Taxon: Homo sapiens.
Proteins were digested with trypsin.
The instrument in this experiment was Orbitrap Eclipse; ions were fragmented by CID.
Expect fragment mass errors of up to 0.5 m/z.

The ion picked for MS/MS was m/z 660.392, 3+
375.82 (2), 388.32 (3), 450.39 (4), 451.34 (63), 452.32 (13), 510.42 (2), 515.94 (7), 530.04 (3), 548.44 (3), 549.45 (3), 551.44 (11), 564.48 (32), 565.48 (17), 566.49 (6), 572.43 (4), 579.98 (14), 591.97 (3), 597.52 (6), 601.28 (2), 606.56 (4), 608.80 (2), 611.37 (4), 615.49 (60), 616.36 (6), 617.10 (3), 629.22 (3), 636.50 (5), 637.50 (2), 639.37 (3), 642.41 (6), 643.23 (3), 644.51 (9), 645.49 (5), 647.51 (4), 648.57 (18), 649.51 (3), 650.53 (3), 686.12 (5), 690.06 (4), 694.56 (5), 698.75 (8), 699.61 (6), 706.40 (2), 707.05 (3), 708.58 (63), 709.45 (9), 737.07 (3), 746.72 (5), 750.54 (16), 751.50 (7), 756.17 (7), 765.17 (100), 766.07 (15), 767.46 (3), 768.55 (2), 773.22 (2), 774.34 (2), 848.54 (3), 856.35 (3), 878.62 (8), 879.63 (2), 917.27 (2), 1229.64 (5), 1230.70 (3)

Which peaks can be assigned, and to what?
451.34 [y1], 452.32 [y1 iso1], 551.44 [b10^2+], 564.48 [y2], 572.43 [b3], 579.98 [b11^2+], 615.49 [b12^2+], 647.51 [y10^2+], 708.58 [b13^2+], 750.54 [y3], 751.50 [y3 iso1], 765.17 [b14^2+], 878.62 [y5], 879.63 [y5 iso1], 1229.64 [b12], 1230.70 [b12 iso1]

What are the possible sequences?
(tmtpro)-PGLGGSSGLAGAWLK(tmtpro) [99%]

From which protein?
Methylated-DNA--protein-cysteine methyltransferase (MGMT, P16455), residues 179 to 193.